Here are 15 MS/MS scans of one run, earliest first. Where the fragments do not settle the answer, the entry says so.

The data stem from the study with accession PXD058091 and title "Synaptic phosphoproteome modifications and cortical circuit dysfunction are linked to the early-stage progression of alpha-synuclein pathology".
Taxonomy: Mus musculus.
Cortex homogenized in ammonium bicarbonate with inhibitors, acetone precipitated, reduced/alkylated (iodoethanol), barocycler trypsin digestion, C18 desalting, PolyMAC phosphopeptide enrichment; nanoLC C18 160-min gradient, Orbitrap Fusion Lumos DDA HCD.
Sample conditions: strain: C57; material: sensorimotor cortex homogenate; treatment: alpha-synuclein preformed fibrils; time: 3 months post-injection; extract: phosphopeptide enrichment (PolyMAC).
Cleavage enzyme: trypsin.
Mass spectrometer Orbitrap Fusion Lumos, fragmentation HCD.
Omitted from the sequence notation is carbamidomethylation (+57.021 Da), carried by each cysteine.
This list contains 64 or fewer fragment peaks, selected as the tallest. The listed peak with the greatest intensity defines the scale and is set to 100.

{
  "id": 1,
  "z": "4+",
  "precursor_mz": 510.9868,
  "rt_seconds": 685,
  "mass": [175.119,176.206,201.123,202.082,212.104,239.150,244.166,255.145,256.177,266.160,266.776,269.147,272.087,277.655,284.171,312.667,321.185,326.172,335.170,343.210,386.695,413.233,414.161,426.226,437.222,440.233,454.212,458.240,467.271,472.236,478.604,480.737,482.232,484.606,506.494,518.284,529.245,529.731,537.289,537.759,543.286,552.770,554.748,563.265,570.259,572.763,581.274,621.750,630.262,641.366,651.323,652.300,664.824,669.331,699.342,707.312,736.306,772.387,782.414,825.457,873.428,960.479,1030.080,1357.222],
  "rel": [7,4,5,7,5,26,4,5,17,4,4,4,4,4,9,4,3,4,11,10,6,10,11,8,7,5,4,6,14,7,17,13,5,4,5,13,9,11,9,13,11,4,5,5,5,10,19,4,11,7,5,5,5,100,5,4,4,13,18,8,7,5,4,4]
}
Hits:
1. VRPNSDLSNSTGQS[Phospho]PHHK: 0.98
Modifications: phosphorylation on S14
Intensity explained: 60%
Peak identities:
201.123,internal LS
202.082,internal NS
212.104,internal PN
239.150,b_2-NH3
256.177,b_2
266.160,y_2-H2O
277.655,b_5(2+)
284.171,y_2
335.170,b_6(2+)
386.695,y_7-H3PO4(2+)
414.161,internal PNSD
426.226,b_8-H2O(2+)
437.222,y_8-H3PO4(2+)
467.271,b_4
480.737,y_9-H3PO4(2+)
518.284,y_4
537.759,y_10-H3PO4(2+)
581.274,y_11-H3PO4(2+)
621.750,y_11-NH3(2+)
630.262,y_11(2+)
651.323,b_6-H2O
652.300,b_6-NH3
669.331,b_6
772.387,y_7-H3PO4
782.414,b_7
873.428,y_8-H3PO4

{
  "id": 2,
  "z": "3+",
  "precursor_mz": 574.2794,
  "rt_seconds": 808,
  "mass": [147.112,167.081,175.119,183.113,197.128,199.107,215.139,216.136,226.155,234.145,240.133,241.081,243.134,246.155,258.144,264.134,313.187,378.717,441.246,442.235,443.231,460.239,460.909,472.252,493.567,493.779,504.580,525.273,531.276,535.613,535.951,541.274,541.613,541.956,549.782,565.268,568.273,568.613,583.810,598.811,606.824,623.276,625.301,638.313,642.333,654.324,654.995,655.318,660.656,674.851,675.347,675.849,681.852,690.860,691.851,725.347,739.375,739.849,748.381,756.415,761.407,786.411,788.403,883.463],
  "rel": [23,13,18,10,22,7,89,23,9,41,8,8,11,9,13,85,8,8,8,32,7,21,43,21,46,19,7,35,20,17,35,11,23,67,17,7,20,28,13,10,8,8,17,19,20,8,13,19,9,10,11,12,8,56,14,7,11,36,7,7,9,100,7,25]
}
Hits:
1. ELPSKQDS[Phospho]PKAPESK: 0.95
Modifications: phosphorylation on S8
Intensity explained: 36%
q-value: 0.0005
Peak identities:
147.112,y_1
215.139,a_2
216.136,y_2-H2O
234.145,y_2
243.134,b_2
313.187,internal PSK
378.717,y_7(2+)
441.246,internal PSKQ
460.239,y_4
493.567,y_13(3+)
531.276,y_5
541.613,prec-H3PO4(3+)
568.273,prec-H2O(3+)
568.613,prec-H2O(3+)+i
598.811,y_11-H3PO4(2+)
642.333,y_12-H3PO4(2+)
690.860,y_13-H3PO4(2+)
739.849,y_13(2+)

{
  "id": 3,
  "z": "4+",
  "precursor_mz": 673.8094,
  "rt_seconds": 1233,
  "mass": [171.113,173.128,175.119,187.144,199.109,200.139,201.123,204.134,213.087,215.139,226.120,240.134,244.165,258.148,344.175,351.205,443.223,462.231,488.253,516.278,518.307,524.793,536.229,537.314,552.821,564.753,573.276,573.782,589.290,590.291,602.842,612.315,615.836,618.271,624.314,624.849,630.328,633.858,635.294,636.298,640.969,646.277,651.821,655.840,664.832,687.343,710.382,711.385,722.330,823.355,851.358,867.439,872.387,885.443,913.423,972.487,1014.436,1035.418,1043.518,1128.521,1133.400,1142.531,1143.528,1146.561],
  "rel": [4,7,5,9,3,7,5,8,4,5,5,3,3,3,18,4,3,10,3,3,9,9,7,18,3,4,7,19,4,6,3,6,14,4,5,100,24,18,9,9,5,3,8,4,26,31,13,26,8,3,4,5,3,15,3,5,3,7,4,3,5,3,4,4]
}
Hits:
1. AKPAAQSEEETATS[Phospho]PAASPTPQSAER: 0.70
2. AKPAAQSEEETAT[Phospho]SPAASPTPQSAER: 0.15
Peak identities, assuming the first:
175.119,y_1
200.139,b_2
344.175,y_6(2+)
351.205,b_4-NH3
443.223,y_8(2+)
462.231,y_4
590.291,y_5
687.343,y_6
867.439,y_8-H2O
885.443,y_8
1043.518,y_10
1142.531,b_11
1143.528,b_11+i

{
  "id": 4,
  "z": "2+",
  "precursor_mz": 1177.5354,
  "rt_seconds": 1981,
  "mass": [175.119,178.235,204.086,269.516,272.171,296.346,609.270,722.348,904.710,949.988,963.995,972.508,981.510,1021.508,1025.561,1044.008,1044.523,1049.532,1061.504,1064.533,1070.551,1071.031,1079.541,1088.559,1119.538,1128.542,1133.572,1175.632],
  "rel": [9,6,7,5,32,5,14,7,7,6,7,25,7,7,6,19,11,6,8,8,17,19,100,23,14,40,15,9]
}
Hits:
1. VDHGAEIITQS[Phospho]PSRSSVAS[Phospho]PR: 0.30
2. VDHGAEIITQS[Phospho]PS[Phospho]RSSVASPR: 0.15
3. VDHGAEIITQS[Phospho]PSRSS[Phospho]VASPR: 0.10
4. VDHGAEIITQS[Phospho]PSRS[Phospho]SVASPR: 0.10
Peak identities, assuming the first:
175.119,y_1
272.171,y_2
609.270,b_6
722.348,b_7
1021.508,y_19-H3PO4(2+)
1025.561,y_10-H3PO4
1064.533,b_10
1128.542,prec-H3PO4(2+)
1133.572,b_11-H3PO4

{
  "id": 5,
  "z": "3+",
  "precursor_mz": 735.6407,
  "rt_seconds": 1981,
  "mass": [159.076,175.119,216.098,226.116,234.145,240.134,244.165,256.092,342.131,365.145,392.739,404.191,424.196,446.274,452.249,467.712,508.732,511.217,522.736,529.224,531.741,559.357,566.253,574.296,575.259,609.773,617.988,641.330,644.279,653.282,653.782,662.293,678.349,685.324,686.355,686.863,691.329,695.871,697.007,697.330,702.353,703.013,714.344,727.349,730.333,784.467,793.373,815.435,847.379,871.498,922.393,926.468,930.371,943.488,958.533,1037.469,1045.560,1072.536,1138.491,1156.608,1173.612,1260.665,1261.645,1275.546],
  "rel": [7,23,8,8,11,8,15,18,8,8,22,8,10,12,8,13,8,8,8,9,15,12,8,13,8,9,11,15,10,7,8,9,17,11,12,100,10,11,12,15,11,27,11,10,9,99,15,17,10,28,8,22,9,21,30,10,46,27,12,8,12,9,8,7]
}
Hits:
1. KTSS[Phospho]MSEVHTDEPEDFASK: 0.25
2. KT[Phospho]SSMSEVHTDEPEDFASK: 0.25
3. KTSSMS[Phospho]EVHTDEPEDFASK: 0.20
4. KTS[Phospho]SMSEVHTDEPEDFASK: 0.20
Peak identities, assuming the first:
234.145,y_2
452.249,y_4
793.373,y_7
930.371,b_8
1138.491,y_10
1275.546,y_11

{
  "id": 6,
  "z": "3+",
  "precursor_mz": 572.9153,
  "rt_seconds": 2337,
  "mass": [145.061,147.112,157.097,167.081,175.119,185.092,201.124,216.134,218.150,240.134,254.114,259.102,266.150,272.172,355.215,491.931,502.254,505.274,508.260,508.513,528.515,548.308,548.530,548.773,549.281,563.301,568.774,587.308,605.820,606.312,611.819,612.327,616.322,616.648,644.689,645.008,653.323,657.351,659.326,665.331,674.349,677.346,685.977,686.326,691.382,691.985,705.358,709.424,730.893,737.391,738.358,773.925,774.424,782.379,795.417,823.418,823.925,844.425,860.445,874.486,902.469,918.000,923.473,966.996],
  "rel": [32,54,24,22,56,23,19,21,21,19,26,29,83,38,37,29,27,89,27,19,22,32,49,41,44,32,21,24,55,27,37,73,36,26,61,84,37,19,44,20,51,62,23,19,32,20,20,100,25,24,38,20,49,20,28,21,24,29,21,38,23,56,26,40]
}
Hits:
1. TLS[Phospho]GEEEAESVGVSSR: 0.25
2. T[Phospho]LSGEEEAESVGVSSR: 0.20
3. TLSGEEEAES[Phospho]VGVSSR: 0.15
Peak identities, assuming the first:
175.119,y_1
505.274,y_5
587.308,y_6-NH3
674.349,y_7-NH3
691.382,y_7

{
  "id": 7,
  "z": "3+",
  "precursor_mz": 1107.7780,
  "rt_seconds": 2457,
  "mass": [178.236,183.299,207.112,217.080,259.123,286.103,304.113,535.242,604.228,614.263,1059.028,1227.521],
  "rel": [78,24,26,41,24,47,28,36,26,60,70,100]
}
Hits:
1. TDSFSNTASS[Phospho]PDATS[Phospho]PTGPLPSDQHQEDSGK: 0.20
2. TDSFSNTAS[Phospho]SPDATS[Phospho]PTGPLPSDQHQEDSGK: 0.05
3. TDSFSNTAS[Phospho]S[Phospho]PDATSPTGPLPSDQHQEDSGK: 0.05
Peak identities, assuming the first:
217.080,b_2
286.103,b_3-H2O
304.113,b_3
535.242,y_5
614.263,y_11(2+)
1227.521,y_11

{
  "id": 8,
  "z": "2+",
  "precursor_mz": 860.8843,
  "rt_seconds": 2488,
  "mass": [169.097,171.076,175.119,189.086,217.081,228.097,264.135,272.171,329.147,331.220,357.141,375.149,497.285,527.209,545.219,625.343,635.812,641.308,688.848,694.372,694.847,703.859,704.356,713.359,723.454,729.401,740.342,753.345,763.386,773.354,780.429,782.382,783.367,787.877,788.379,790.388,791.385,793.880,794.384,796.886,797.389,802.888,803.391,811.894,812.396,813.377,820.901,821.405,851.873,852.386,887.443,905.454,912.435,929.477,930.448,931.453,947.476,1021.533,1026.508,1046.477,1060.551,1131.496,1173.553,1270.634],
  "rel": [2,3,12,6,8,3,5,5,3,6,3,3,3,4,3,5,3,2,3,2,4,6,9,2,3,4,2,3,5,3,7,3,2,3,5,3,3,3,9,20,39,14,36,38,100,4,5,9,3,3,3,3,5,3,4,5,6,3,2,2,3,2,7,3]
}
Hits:
1. SETGSTISMSS[Phospho]LERR: 0.80
2. SETGSTISMS[Phospho]SLERR: 0.15
Peak identities, assuming the first:
175.119,y_1
189.086,a_2
217.081,b_2
331.220,y_2
357.141,b_4-H2O
375.149,b_4
545.219,b_6-H2O
703.859,y_13-H3PO4(2+)
704.356,y_13-H3PO4(2+)+i
729.401,y_6-H3PO4
740.342,y_5
811.894,prec-H3PO4(2+)
851.873,prec-H2O(2+)
947.476,y_8-H3PO4
1060.551,y_9-H3PO4

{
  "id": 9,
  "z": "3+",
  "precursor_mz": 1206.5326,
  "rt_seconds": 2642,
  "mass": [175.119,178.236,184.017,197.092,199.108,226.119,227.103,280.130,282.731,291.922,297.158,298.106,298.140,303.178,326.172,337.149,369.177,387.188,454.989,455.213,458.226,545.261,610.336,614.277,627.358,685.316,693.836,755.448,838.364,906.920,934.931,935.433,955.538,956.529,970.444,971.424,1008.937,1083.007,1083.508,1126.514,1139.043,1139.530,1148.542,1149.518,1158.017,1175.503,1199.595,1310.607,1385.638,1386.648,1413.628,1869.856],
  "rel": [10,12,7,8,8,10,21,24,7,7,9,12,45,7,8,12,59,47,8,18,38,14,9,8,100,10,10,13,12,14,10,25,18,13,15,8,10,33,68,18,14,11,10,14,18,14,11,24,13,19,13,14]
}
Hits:
1. [Acetyl]-ATTAASSAS[Phospho]EPEVEPQAGPEAEGEEDEAKPAGVQR: 0.50
2. [Acetyl]-ATTAASS[Phospho]ASEPEVEPQAGPEAEGEEDEAKPAGVQR: 0.35
Peak identities, assuming the first:
175.119,y_1
197.092,b_2-H2O
199.108,internal EP-CO
226.119,internal PQ
227.103,internal EP
297.158,internal PQA
298.140,b_3-H2O
303.178,y_2
326.172,internal PEV
369.177,b_4-H2O
387.188,b_4
455.213,internal EPEV
458.226,b_5
545.261,b_6
610.336,y_6-NH3
614.277,b_7-H2O
627.358,y_6
685.316,b_8-H2O
755.448,y_7
934.931,y_18(2+)
955.538,y_9
970.444,y_19(2+)
1083.007,y_21(2+)
1083.508,y_21(2+)+i
1199.595,y_11

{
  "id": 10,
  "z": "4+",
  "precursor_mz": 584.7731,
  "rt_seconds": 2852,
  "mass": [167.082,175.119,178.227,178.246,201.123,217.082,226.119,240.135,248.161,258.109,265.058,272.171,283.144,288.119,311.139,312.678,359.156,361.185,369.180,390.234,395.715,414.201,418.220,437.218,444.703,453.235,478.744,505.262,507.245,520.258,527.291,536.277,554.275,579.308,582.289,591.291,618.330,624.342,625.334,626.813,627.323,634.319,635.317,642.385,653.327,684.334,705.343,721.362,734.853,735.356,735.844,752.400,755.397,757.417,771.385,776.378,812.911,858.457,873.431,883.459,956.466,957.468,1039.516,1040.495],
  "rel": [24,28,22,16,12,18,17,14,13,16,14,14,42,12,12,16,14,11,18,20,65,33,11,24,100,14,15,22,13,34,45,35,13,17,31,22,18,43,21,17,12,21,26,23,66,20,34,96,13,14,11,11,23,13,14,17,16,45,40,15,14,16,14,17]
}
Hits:
1. QADVPAAVTDAAATT[Phospho]PAAEDAATK: 0.85
2. QADVPAAVTDAAAT[Phospho]TPAAEDAATK: 0.10
Modifications: phosphorylation on T15
Intensity explained: 32%
Peak identities, assuming the first:
240.135,internal PAA
248.161,y_2
258.109,internal DAA
288.119,internal TDA
359.156,internal TDAA
369.180,internal PAAE
390.234,y_4
414.201,b_4
437.218,y_9(2+)
478.744,y_10-H3PO4(2+)
505.262,y_5
582.289,b_6
625.334,a_7
635.317,b_7-H2O
653.327,b_7
705.343,y_7
752.400,b_8
776.378,y_8
873.431,y_9
956.466,y_10-H3PO4
957.468,y_10-H3PO4+i
1039.516,b_11

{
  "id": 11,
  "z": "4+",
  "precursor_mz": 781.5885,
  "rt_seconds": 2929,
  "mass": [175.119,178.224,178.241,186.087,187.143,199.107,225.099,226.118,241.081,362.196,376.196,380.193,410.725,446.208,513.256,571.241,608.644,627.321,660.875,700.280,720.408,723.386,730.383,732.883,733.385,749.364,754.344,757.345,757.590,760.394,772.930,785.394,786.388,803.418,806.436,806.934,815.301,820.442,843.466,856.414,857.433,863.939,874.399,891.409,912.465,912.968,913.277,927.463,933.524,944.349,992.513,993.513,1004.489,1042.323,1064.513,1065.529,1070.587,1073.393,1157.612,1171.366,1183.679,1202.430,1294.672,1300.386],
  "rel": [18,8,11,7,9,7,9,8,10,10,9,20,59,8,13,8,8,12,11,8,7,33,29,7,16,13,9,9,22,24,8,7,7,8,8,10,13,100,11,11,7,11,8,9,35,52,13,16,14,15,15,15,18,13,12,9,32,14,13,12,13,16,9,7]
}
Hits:
1. KDES[Phospho]EEDEEEPDFAVHSHLPPLHSNR: 0.99
Modifications: phosphorylation on S4
Intensity explained: 59%
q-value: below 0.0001
Peak identities:
175.119,y_1
225.099,internal HS
226.118,b_2-H2O
362.196,y_6(2+)
376.196,y_3
410.725,y_7(2+)
513.256,y_4
571.241,b_5-H3PO4
608.644,y_16(3+)
700.280,b_6-H3PO4
723.386,y_6
732.883,y_13(2+)
803.418,y_7-NH3
806.436,y_14(2+)
806.934,y_14(2+)+i
815.301,b_7-H3PO4
820.442,y_7
863.939,y_15(2+)
912.465,y_16(2+)
912.968,y_16(2+)+i
913.277,b_7
933.524,y_8
944.349,b_8-H3PO4
1042.323,b_8
1070.587,y_9
1073.393,b_9-H3PO4
1157.612,y_10
1171.366,b_9
1202.430,b_10-H3PO4
1294.672,y_11
1300.386,b_10

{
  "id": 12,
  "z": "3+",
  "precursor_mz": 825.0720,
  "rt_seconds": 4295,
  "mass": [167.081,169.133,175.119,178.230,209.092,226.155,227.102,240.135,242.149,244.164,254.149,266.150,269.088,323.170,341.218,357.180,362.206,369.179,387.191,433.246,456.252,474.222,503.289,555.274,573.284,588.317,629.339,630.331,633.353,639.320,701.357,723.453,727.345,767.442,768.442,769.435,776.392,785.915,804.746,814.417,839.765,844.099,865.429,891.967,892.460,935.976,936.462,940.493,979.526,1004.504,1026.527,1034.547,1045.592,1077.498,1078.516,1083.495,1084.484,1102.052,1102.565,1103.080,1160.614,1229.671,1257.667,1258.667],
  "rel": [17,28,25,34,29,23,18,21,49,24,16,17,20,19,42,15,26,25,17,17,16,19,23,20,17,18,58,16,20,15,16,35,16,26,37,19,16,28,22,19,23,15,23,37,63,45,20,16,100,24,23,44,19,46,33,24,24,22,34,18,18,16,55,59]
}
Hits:
1. LQLGSSLDSSNAS[Phospho]VSSNLSLASQK: 0.50
2. LQLGSSLDSS[Phospho]NASVSSNLSLASQK: 0.10
3. LQLGS[Phospho]SLDSSNASVSSNLSLASQK: 0.10
4. LQLGSSLDS[Phospho]SNASVSSNLSLASQK: 0.10
Peak identities, assuming the first:
242.149,b_2
362.206,y_3
433.246,y_4
633.353,y_6
814.417,b_8
1034.547,y_10

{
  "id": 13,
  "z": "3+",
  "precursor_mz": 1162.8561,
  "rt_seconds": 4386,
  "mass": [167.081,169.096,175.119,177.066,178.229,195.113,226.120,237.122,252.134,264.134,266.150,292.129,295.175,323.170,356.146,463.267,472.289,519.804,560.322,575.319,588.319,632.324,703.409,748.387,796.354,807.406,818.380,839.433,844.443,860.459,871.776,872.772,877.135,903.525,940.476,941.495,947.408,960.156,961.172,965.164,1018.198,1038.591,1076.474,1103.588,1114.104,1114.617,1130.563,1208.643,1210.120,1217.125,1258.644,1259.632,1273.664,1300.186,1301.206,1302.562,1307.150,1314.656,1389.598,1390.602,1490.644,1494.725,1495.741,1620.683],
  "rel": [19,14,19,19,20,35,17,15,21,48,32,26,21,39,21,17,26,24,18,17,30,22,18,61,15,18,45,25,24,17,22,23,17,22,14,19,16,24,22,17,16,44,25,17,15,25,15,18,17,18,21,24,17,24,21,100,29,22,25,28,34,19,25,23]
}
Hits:
1. RKIS[Phospho]SESFSSLSSDYLETSPEEEGECPLSR: 0.20
2. RKISS[Phospho]ESFSSLSSDYLETSPEEEGECPLSR: 0.15
3. RKISSES[Phospho]FSSLSSDYLETSPEEEGECPLSR: 0.15
4. RKISSESFSS[Phospho]LSSDYLETSPEEEGECPLSR: 0.10
Peak identities, assuming the first:
175.119,y_1
356.146,internal PEE
472.289,y_4
632.324,y_5
796.354,b_14(2+)
818.380,y_7
1076.474,y_9
1302.562,y_11
1389.598,y_12
1390.602,y_12+i
1490.644,y_13

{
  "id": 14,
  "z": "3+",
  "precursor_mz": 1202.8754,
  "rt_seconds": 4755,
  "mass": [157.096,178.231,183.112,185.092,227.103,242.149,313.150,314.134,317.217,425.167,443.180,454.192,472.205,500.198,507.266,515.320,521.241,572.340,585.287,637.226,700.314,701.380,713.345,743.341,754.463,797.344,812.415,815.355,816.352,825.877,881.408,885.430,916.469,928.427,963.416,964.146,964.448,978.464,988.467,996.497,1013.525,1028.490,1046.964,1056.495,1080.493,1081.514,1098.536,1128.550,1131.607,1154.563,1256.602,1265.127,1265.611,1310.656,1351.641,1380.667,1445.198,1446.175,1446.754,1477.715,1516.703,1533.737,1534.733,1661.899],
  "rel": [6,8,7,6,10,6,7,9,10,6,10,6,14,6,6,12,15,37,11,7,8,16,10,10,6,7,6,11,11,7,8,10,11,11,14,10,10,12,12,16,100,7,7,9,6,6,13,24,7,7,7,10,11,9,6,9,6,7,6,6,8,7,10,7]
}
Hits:
1. EVDPSTGELQSLQMPESEGPSS[Phospho]LDPSQEGPTGLK: 0.70
2. EVDPSTGELQSLQMPESEGPS[Phospho]SLDPSQEGPTGLK: 0.10
3. EVDPSTGELQSLQMPES[Phospho]EGPSSLDPSQEGPTGLK: 0.10
Peak identities, assuming the first:
157.096,internal PS-CO
185.092,internal PS
227.103,internal PE
242.149,internal LQ
313.150,internal PSQ
314.134,internal PES
317.217,y_3
472.205,internal PSTGE
500.198,internal PESEG
507.266,y_10(2+)
515.320,y_5
572.340,y_6
585.287,internal PSTGEL
701.380,y_7
812.415,y_8-NH3
916.469,y_9
928.427,b_9
996.497,y_10-NH3
1013.525,y_10
1028.490,a_10
1056.495,b_10
1128.550,y_11
1256.602,b_12
1310.656,y_13-H3PO4
1534.733,y_30-H3PO4(2+)

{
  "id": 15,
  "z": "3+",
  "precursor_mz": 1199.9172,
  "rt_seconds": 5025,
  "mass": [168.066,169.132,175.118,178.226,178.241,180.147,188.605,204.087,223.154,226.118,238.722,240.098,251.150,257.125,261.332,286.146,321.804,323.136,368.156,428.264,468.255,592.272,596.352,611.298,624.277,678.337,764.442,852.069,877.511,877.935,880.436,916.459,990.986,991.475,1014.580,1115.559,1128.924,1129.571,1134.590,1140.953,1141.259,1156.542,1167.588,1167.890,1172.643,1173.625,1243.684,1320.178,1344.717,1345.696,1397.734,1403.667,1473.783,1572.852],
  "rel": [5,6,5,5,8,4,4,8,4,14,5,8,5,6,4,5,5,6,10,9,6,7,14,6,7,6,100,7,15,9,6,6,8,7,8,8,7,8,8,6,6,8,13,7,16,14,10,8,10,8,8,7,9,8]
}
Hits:
1. SS[Phospho]PQLDPLRKS[Phospho]PTMEQAVQTASAHLPAPAPVGR: 0.35
2. S[Phospho]SPQLDPLRKS[Phospho]PTMEQAVQTASAHLPAPAPVGR: 0.20
3. S[Phospho]S[Phospho]PQLDPLRKSPTMEQAVQTASAHLPAPAPVGR: 0.15
4. SS[Phospho]PQLDPLRKSPT[Phospho]MEQAVQTASAHLPAPAPVGR: 0.05
Peak identities, assuming the first:
175.118,y_1
428.264,y_4
596.352,y_6
764.442,y_8
877.511,y_9
1014.580,y_10
1172.643,y_12
1243.684,y_13
1344.717,y_14